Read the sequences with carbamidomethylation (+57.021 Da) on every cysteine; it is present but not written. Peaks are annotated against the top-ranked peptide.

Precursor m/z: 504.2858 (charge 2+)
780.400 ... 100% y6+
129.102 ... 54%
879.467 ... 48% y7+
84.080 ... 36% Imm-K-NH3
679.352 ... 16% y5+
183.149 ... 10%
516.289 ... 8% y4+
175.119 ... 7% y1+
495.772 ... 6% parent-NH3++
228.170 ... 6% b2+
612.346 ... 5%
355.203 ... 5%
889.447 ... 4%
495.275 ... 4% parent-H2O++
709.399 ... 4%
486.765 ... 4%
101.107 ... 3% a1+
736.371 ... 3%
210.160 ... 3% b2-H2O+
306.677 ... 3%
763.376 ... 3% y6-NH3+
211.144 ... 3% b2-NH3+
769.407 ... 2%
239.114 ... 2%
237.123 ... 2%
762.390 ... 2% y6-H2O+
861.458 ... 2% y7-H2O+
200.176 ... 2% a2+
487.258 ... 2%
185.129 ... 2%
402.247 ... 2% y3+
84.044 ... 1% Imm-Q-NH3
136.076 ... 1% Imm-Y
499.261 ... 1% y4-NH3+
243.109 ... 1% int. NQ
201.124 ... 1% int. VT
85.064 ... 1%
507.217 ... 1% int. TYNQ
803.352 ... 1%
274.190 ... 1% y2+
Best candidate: KVTYNQVR
Confidence: almost certain, 99%
Mods: none; Theoretical neutral mass: 1006.5560 Da; Mass error: +1.1 ppm; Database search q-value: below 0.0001; Protein match: Tryptophan--tRNA ligase, cytoplasmic (TGME49_288360, A0A125YPR4); Position in protein: 473-480; Protein's organism: Toxoplasma gondii; Precursor neutral mass: 1006.557 Da

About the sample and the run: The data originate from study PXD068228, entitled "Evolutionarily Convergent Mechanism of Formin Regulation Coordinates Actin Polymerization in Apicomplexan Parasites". Sample: Toxoplasma gondii ME49. The sample: strain: ME49; extract: in-gel tryptic digest. Digestion protease: trypsin. The experiment used Orbitrap Eclipse as its mass spectrometer.